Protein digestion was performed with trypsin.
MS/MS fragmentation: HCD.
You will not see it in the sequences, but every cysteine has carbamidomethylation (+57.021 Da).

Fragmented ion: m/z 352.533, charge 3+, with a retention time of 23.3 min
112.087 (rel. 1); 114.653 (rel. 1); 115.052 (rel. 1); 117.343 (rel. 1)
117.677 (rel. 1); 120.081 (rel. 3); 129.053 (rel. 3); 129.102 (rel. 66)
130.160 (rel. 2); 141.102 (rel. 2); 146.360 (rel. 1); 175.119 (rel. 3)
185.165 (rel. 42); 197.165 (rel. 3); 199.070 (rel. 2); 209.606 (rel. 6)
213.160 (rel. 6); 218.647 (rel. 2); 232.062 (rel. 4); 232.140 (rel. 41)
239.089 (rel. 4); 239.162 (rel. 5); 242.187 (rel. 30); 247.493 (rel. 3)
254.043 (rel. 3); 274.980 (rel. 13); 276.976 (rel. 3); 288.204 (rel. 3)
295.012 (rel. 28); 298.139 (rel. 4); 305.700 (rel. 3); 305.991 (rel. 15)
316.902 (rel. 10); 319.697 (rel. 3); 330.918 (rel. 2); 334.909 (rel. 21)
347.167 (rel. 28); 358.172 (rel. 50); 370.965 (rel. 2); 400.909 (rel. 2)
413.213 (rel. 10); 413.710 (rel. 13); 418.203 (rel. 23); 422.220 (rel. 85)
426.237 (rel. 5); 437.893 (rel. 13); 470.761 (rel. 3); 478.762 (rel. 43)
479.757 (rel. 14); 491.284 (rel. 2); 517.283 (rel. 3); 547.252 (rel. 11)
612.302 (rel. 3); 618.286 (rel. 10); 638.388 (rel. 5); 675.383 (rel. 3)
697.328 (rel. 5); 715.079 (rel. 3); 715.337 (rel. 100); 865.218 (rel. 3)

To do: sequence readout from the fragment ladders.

Since the precursor at m/z 352.533 has charge 3+, its neutral mass is 1054.577 Da.

y series | from C-terminus | start H2O + H+ (19.018):
y1 175.119: +156.101 = R
y2 232.140: +57.021 = G
y3 347.167: +115.027 = D
y4 418.203: +71.036 = A
y5 547.252: +129.049 = E
y6 618.286: +71.034 = A
y7 715.337: +97.051 = P
Delta (MH+ - last y): 340.25 = a stretch of undetermined residues

b fragments, read from the N-terminus, starting with one proton (1.007):
b2 213.160: +212.153 = possibly L/I + V
b(n) 638.388: +425.228 = a stretch of undetermined residues

Between the cleavages of b 213.160 and y 715.337, by the precursor mass: 128.09 = K

These steps get as far as [212.153]KPAEADGR, leaving the gaps open.

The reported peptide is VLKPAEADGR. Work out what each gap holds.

VL weighs 212.152, for the gap of 212.153.
Peptide mass: 1054.577 Da (calculated).

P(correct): 99%
Labelled peaks: 112.087: Imm-R-NH3; 175.119: y1; 185.165: a2; 209.606: y4^2; 213.160: b2; 232.140: y2; 242.187: internal LK; 298.139: internal PAE; 319.697: b6^2; 347.167: y3; 358.172: y7^2; 413.213: y8-H2O^2; 413.710: y8-NH3^2; 418.203: y4; 422.220: y8^2; 426.237: internal KPAE; 478.762: y9^2; 547.252: y5; 618.286: y6; 638.388: b6; 697.328: y7-H2O; 715.337: y7